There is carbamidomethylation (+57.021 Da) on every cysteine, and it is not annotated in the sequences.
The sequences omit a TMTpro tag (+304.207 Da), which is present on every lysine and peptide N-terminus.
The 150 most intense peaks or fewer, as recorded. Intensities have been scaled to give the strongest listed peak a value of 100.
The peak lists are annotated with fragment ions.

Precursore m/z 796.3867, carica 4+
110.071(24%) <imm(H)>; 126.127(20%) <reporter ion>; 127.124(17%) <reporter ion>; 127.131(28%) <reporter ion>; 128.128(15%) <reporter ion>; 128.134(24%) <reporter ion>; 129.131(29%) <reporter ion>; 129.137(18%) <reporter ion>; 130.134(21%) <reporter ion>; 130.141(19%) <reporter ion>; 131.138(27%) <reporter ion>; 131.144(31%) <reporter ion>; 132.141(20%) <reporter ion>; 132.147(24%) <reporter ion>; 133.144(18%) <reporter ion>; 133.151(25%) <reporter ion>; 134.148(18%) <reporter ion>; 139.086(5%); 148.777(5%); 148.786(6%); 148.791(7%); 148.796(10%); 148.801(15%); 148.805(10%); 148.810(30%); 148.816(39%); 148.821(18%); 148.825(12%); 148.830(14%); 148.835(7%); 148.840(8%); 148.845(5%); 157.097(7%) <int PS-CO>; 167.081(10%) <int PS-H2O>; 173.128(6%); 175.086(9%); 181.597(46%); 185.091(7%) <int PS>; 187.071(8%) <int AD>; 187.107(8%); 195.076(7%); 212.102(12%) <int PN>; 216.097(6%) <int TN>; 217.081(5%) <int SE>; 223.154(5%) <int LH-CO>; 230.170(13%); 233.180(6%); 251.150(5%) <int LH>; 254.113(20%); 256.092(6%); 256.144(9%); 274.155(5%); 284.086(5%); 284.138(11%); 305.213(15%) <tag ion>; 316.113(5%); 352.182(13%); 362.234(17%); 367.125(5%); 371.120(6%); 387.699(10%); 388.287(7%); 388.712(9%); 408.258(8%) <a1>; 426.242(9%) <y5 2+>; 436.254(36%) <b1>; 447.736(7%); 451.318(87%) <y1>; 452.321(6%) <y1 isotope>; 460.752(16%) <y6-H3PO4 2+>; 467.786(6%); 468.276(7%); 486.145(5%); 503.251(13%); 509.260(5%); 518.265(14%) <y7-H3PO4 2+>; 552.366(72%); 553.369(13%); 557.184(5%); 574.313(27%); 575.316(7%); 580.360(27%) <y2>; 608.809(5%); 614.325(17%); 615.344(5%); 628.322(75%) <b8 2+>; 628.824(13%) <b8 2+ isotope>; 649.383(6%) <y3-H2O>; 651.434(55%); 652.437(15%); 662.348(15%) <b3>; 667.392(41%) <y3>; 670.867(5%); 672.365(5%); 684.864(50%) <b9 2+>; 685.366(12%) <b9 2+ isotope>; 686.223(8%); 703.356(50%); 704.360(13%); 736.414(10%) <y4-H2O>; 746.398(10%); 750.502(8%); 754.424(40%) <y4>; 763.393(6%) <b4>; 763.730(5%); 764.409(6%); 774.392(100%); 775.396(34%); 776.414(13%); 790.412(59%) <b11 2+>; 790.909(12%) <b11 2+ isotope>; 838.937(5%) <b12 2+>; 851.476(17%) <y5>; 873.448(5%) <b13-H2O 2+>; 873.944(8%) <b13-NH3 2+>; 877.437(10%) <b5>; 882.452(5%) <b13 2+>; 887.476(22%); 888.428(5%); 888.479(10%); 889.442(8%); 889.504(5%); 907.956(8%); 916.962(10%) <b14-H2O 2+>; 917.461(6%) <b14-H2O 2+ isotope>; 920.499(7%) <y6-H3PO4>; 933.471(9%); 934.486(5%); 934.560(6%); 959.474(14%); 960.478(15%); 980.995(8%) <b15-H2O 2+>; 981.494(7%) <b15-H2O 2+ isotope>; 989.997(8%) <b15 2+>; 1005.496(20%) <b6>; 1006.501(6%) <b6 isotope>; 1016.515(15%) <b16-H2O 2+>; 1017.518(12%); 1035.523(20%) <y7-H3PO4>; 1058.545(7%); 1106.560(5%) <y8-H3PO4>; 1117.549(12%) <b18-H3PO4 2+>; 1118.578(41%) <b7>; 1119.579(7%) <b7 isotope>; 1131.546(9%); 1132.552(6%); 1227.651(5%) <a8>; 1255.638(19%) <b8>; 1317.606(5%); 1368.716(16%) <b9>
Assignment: MPETNQLHLPNPSSQADS[Phospho]PSSEK
Match probability: 98%
PTMs: phosphorylation on S18
Molecular formula: C119[13C]14H215N32[15N]4O49PS
Calculated monoisotopic mass: 3181.5248 Da
Precursor mass error: -2.2 ppm
Backbone bonds with an ion: 17 of 22
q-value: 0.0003
Protein match: LIM and calponin homology domains-containing protein 1 (Limch1, Q3UH68)
Residues: 734-756
Taxon: Mus musculus
Observed mass: 3181.518 Da

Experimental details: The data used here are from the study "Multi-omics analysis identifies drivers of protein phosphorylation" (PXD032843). Source species: Mus musculus. Conditions of this sample: strain: Collaborative Cross strains (mixed in multiplex); material: heart; treatment: fasted 6 hours; extract: Fe-NTA phosphopeptide enrichment; multiplexed samples: male and female mice of 58 Collaborative Cross strains plus pooled reference. The proteins had been digested by trypsin. Ions fragmented via HCD.